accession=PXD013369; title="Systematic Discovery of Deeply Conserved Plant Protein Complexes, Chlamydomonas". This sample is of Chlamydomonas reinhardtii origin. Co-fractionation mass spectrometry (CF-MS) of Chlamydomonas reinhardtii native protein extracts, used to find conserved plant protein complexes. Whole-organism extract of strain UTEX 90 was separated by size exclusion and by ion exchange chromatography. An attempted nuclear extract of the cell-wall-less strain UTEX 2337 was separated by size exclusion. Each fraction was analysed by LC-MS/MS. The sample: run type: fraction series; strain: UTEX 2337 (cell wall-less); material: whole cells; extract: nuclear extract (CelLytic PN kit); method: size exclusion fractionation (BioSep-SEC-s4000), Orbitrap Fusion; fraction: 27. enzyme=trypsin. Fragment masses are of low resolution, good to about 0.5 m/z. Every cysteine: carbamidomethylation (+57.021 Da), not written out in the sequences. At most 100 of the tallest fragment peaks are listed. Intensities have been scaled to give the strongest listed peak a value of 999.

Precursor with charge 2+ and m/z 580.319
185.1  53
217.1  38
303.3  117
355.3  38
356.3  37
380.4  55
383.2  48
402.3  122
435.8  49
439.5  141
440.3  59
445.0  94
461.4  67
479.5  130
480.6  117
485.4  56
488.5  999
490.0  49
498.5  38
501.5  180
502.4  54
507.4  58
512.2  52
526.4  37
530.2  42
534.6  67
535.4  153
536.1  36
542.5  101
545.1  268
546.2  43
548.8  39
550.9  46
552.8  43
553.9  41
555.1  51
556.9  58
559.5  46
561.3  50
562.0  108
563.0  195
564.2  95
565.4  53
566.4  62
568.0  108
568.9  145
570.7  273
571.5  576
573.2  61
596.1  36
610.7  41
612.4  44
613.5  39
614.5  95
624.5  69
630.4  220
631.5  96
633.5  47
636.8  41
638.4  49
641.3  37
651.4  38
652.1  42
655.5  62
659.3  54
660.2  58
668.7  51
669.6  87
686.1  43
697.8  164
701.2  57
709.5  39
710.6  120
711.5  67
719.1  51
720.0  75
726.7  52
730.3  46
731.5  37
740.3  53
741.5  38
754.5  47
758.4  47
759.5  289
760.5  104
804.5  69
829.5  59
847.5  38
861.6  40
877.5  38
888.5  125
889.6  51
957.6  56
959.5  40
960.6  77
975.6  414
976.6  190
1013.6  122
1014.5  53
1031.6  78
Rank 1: ALSEEEVVRK
P(correct): 99%
Also possible: nothing close
Calculated monoisotopic mass: 1158.6245 Da
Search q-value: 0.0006
Protein: MI domain-containing protein (CHLRE_12g529950v5, A0A2K3D4R1)
Neutral mass: 1158.623 Da
Residues whose order the peaks leave open: none
Peak labels:
185.1 b2
303.3 y2
383.2 b4-H2O
402.3 y3
445.0 y7++
479.5 y8-H2O++
488.5 y8++
501.5 y4
502.4 y4 isotope
512.2 b5-H2O
530.2 b5
545.1 y9++
571.5 prec-H2O++
612.4 y5-H2O
630.4 y5
631.5 y5 isotope
641.3 b6-H2O
659.3 b6
758.4 b7
759.5 y6
760.5 y6 isotope
888.5 y7
889.6 y7 isotope
957.6 y8-H2O
975.6 y8
976.6 y8 isotope
1013.6 b9
1014.5 b9 isotope